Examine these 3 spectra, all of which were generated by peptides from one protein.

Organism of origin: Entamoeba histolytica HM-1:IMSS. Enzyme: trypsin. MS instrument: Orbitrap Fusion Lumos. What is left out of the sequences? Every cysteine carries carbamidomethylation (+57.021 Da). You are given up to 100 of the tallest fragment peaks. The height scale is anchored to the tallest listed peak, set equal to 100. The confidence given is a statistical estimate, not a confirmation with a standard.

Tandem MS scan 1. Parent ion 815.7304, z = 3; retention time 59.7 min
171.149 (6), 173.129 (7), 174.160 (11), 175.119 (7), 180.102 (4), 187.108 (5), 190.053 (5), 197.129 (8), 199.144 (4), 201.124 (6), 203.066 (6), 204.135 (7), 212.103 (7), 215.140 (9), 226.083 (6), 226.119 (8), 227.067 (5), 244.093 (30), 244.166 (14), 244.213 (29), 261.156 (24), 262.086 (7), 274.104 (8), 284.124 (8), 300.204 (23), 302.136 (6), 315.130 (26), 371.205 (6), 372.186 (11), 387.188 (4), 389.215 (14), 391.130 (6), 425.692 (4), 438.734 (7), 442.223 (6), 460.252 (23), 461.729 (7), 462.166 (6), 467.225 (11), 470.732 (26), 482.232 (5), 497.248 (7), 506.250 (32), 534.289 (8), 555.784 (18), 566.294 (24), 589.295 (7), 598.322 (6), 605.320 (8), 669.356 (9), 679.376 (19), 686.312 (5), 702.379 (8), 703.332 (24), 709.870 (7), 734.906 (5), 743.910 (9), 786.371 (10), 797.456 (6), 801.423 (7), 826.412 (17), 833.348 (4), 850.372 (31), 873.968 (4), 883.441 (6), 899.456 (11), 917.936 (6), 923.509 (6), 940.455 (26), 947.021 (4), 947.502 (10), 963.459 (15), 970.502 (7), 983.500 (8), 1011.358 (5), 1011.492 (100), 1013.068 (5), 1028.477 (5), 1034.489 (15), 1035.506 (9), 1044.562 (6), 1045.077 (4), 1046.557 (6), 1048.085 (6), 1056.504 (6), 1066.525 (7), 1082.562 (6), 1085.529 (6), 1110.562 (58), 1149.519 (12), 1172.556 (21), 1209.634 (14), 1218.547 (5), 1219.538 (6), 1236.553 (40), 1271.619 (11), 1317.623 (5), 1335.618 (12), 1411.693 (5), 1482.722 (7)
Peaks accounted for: 261.156 y2; 389.215 y3; 460.252 y4; 589.295 y5; 703.332 y6; 850.372 y7; 425.692 y7++; 963.459 y8; 482.232 y8++; 1034.489 y9; 1149.519 y10; 1236.553 y11; 1335.618 y12; 201.124 b2; 467.225 b4; 566.294 b5; 679.376 b6; 826.412 b7; 883.441 b8; 442.223 b8++; 940.455 b9; 470.732 b9++; 1011.492 b10; 506.250 b10++; 1110.562 b11; 555.784 b11++; 1209.634 b12; 605.320 b12++; 1411.693 b14; 1482.722 b15; 371.205 y3-H2O; 372.186 y3-NH3; 686.312 y6-NH3; 786.371 y7-CH4SO; 833.348 y7-NH3; 899.456 y8-CH4SO; 970.502 y9-CH4SO; 1085.529 y10-CH4SO; 1172.556 y11-CH4SO; 1218.547 y11-H2O; 1271.619 y12-CH4SO; 1317.623 y12-H2O; 461.729 b9-H2O++; 497.248 b10-H2O++; 1046.557 b11-CH4SO; 173.129 a2; 983.500 a10; 1082.562 a11; 171.149 internal-VV-CO; 187.108 internal-VS; 199.144 internal-VV; 203.066 internal-SD; 226.083 internal-NE-H2O; 244.093 internal-NE; 262.086 internal-M[Oxidation]N; 274.104 internal-SDA; 284.124 internal-VSD-H2O; 302.136 internal-VSD; 315.130 internal-NEA; 387.188 internal-SDAL; 391.130 internal-M[Oxidation]NE; 462.166 internal-M[Oxidation]NEA
Match: TVEHVIM[Oxidation]GGAVVSDALM[Oxidation]NEAQNK
Probability correct: 0.99
Competing matches: nothing close

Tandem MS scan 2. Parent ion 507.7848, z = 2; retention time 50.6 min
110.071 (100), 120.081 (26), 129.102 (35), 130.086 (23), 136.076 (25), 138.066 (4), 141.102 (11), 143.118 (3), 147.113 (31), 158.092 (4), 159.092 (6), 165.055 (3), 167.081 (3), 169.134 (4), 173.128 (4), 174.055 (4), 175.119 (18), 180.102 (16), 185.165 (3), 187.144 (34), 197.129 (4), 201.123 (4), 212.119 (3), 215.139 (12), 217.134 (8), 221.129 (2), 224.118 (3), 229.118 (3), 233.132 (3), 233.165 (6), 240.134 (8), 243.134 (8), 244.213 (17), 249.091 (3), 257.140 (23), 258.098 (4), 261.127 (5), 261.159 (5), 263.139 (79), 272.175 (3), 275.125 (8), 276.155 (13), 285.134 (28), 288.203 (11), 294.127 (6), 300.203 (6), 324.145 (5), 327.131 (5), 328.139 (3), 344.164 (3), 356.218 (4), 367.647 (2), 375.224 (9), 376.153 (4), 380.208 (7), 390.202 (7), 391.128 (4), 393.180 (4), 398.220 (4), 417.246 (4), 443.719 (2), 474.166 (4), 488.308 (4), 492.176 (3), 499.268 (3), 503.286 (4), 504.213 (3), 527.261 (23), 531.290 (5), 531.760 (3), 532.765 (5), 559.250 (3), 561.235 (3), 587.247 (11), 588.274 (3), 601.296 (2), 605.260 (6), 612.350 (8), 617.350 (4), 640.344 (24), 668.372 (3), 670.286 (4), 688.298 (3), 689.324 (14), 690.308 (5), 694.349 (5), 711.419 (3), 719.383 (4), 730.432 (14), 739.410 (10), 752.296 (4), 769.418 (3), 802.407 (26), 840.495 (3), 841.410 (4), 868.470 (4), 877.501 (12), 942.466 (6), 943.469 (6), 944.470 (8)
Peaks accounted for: 147.113 y1; 276.155 y2; 375.224 y3; 488.308 y4; 617.350 y5; 730.432 y6; 877.501 y7; 285.134 b2; 398.220 b3; 527.261 b4; 640.344 b5; 739.410 b6; 129.102 y1-H2O; 130.086 y1-NH3; 380.208 b3-H2O; 257.140 a2; 612.350 a5; 711.419 a6; 499.268 prec-NH3++; 356.218 internal-LEI; 390.202 internal-FLE; 503.286 internal-FLEI; 110.071 immonium H; 120.081 immonium F
Match: HFLEIVEK
Probability correct: 0.99
Competing matches: nothing close

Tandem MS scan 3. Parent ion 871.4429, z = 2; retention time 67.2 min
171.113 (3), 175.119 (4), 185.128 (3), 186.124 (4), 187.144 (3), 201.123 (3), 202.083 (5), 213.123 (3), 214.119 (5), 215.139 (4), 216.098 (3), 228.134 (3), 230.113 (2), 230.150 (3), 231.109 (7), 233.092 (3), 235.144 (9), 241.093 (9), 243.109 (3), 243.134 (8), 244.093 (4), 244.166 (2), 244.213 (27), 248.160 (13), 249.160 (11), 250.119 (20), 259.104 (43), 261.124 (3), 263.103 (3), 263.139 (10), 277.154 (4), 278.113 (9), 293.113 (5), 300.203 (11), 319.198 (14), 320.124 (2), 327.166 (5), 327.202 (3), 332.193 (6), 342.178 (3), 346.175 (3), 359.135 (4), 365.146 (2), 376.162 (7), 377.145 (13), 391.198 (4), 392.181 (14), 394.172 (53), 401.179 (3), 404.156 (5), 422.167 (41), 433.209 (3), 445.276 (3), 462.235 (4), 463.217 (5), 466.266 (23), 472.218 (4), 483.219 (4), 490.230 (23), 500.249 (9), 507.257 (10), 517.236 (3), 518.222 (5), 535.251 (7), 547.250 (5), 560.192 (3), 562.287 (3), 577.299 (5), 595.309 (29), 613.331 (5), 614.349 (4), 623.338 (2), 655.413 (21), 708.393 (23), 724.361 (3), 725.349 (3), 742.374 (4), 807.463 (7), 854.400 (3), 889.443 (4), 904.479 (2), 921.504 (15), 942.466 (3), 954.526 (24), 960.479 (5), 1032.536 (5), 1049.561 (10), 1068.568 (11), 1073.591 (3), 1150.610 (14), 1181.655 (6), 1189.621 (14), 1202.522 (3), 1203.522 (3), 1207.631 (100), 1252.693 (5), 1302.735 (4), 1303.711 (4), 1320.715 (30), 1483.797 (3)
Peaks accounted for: 248.160 y2; 319.198 y3; 466.266 y4; 595.309 y5; 708.393 y6; 807.463 y7; 921.504 y8; 1049.561 y9; 1150.610 y10; 1207.631 y11; 1320.715 y12; 259.104 b3; 422.167 b4; 535.251 b5; 230.150 y2-H2O; 577.299 y5-H2O; 904.479 y8-NH3; 1032.536 y9-NH3; 1189.621 y11-H2O; 241.093 b3-H2O; 404.156 b4-H2O; 517.236 b5-H2O; 518.222 b5-NH3; 231.109 a3; 394.172 a4; 507.257 a5; 171.113 internal-IG; 186.124 internal-NV-CO; 202.083 internal-SN; 214.119 internal-NV; 215.139 internal-IE-CO; 230.113 internal-TQ; 243.109 internal-QN; 243.134 internal-IE; 249.160 internal-YI-CO; 250.119 internal-NY-CO; 277.154 internal-YI; 278.113 internal-NY; 327.202 internal-NVI; 342.178 internal-QNV; 365.146 internal-SNY; 391.198 internal-NYI; 401.179 internal-GTQN
Match: GSNYIGTQNVIEFATK
Probability correct: 0.99
Competing matches: nothing close

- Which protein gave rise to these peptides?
  Acyl-CoA synthetase, putative (EHI_010560, C4LYU3).

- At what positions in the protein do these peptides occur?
  HFLEIVEK (24-31), TVEHVIMGGAVVSDALMNEAQNK (300-322), GSNYIGTQNVIEFATK (752-767).

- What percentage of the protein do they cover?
  5%, that is 47 of 1000 residues.